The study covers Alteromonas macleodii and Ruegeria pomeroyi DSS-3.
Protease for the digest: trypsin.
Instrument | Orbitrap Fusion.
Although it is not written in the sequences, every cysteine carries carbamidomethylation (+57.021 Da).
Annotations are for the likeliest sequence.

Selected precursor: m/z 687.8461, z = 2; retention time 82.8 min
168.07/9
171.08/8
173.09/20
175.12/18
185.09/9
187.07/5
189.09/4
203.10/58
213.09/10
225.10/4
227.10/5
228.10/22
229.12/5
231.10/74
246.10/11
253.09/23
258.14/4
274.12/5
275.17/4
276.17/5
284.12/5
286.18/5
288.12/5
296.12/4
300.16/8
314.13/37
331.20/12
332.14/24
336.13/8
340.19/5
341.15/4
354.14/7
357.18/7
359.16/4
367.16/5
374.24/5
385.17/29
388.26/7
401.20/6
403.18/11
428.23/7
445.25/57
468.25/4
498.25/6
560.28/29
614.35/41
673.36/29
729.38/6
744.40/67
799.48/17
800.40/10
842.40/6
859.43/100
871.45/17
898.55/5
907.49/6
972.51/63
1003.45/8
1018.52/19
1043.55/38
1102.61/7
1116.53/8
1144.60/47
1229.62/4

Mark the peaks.
ion	m/z
y1	175.12
y4	445.25
y5	560.28
y6	673.36
y7	744.40
y8	859.43
y9	972.51
y10	1043.55
y11	1144.60
b2	231.10
b3	332.14
b4	403.18
y4-NH3	428.23
y8-NH3	842.40
b2-H2O	213.09
b3-H2O	314.13
b4-H2O	385.17
b5-H2O	498.25
a2	203.10
internal-TA	173.09
internal-DA	187.07
internal-LD	229.12
internal-TAL	286.18
internal-ALD	300.16
internal-TALD	401.20

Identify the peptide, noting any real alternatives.
* TETALDALDNGVR [99%]

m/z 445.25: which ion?
The m/z 445.25 peak is y4, meaning the last 4 residues (NGVR), charge 1+.

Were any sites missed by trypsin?
No, none.

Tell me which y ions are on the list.
y1, y4, y5, y6, y7, y8, y9, y10 and y11.

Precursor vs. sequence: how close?
The theoretical m/z is 687.8466, which gives an error of -0.7 ppm.